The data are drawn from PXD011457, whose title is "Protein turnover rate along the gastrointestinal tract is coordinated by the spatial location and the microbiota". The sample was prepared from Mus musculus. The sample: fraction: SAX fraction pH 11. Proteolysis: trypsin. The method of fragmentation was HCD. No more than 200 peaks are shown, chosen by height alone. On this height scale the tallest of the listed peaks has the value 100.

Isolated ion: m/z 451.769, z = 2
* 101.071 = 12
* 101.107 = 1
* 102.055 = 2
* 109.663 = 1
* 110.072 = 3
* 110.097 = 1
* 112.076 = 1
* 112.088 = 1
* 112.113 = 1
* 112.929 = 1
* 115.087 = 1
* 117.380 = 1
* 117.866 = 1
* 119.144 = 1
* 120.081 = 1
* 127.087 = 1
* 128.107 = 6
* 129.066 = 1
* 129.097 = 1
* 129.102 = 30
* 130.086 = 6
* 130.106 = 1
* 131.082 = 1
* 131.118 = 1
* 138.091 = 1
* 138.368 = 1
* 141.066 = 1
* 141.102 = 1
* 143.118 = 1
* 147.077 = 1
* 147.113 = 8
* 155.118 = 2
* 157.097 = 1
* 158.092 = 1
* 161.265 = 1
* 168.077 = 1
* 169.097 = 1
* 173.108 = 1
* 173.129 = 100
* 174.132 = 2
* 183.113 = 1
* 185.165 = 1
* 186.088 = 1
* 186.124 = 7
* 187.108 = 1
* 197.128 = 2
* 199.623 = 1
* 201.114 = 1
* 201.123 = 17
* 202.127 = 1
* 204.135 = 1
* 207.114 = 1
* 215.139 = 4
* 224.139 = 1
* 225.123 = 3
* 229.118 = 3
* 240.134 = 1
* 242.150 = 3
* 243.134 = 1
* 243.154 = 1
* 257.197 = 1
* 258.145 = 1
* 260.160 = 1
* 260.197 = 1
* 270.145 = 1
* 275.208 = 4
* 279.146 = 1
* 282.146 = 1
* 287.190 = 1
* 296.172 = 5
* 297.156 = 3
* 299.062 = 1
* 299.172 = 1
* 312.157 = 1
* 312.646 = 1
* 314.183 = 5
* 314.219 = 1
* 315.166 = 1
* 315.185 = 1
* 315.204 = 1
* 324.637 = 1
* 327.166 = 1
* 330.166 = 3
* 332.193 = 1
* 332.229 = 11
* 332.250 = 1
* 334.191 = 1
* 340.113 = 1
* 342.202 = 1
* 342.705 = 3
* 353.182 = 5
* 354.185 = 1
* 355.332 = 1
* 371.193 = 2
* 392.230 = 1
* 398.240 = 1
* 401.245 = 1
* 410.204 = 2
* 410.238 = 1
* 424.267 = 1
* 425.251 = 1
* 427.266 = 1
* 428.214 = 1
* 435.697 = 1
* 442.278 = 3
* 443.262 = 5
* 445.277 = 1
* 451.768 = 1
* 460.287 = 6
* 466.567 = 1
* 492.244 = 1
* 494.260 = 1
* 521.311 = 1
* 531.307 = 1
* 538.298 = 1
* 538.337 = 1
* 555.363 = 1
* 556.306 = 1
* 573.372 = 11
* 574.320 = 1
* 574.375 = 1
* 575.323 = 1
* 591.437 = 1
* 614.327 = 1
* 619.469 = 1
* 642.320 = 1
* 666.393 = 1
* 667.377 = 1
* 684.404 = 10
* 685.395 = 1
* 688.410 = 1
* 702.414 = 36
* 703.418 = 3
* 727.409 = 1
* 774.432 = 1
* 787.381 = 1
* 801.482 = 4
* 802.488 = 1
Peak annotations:
imm. Q 101.071
imm. K 101.107
imm. E 102.055
y1-18 129.102
y1-17 130.086
y1-18 M+1 130.106
y1 147.113
QG-28 internal 158.092
a2 173.129
a2 M+1 174.132
b2-18 183.113
QG internal 186.088
GK internal 186.124
b2 201.123
b2 M+1 202.127
EL-28 internal 215.139
EL-18 internal 225.123
VE internal 229.118
LQ internal 242.150
EL internal 243.134
LQ internal M+1 243.154
y2-18 257.197
y2 275.208
y5(2+) 287.190
LQG internal 299.172
b3-18 312.157
QGK internal 314.183
y3-18 314.219
QGK internal M+1 315.185
y3-17 315.204
b3 330.166
y3 332.229
VEL internal 342.202
y6-18(2+) 342.705
ELQ-18 internal 353.182
ELQ-18 internal M+1 354.185
ELQ internal 371.193
y7(2+) 401.245
LQGK internal 427.266
ELQG internal 428.214
y4-18 442.278
precursor(2+) 451.768
y4 460.287
y5 573.372
y5 M+1 574.375
y6-18 684.404
y6 702.414
y6 M+1 703.418
y7 801.482
y7 M+1 802.488
Rank 1: TVELQGKK (confidence 0.99)
Modifications: none
Elemental formula: C39H71N11O13
Intensity explained: 84%
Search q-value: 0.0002
From protein: Ras-related protein Rab-10 (Rab10, P61027)
Residues the ladder does not order: none